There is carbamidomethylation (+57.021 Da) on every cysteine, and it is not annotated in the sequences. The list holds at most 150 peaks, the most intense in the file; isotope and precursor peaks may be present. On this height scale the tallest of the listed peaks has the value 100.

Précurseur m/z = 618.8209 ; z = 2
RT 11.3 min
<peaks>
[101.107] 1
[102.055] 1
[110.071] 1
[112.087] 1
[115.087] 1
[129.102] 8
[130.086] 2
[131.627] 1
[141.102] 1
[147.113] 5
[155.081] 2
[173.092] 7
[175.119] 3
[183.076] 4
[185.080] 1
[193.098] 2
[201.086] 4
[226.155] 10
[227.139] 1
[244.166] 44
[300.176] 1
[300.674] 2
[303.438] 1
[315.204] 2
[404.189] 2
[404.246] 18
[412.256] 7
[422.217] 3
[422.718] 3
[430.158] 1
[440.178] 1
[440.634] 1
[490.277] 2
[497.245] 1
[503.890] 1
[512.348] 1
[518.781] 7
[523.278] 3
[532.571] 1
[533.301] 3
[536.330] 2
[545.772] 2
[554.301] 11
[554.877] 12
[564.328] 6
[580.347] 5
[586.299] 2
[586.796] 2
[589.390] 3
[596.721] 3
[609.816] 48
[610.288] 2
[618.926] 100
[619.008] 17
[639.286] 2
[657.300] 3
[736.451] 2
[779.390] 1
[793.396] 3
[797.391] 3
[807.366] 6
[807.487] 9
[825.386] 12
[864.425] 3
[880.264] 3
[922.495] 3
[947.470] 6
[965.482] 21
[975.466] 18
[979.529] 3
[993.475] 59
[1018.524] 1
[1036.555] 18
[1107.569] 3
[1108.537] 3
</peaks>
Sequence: EAGGDARPAPAPK
Match confidence: 99%
Precursor mass error: +1.1 ppm
Cleavages seen: 10 of 12
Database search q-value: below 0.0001
Organism: Toxoplasma gondii
Neutral mass: 1235.627 Da
Peak labels: 101.107 -> Imm-K, 102.055 -> a1, 112.087 -> Imm-R-NH3, 129.102 -> y1-H2O, 130.086 -> y1-NH3, 147.113 -> y1, 173.092 -> a2, 183.076 -> b2-H2O, 201.086 -> b2, 226.155 -> y2-H2O, 227.139 -> y2-NH3, 244.166 -> y2, 315.204 -> y3, 404.189 -> b9-H2O++, 404.246 -> y8++, 412.256 -> y4, 430.158 -> b5, 490.277 -> y10++, 497.245 -> b11++, 518.781 -> y11++, 545.772 -> b12++, 554.301 -> y12++, 580.347 -> y6, 609.816 -> prec-H2O++, 639.286 -> b7-H2O, 657.300 -> b7, 736.451 -> y7, 797.391 -> a9, 807.366 -> b9-H2O, 807.487 -> y8, 825.386 -> b9, 965.482 -> a11, 975.466 -> b11-H2O, 979.529 -> y10, 993.475 -> b11, 1036.555 -> y11

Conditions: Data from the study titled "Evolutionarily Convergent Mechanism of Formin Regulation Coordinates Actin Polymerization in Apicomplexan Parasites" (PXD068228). Organism(s): Toxoplasma gondii ME49. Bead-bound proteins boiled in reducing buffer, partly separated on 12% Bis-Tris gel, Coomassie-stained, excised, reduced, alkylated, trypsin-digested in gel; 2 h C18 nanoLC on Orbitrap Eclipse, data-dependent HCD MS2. Recorded for this sample: strain: ME49; extract: in-gel tryptic digest. Digestion: trypsin. The instrument in this experiment was Orbitrap Eclipse.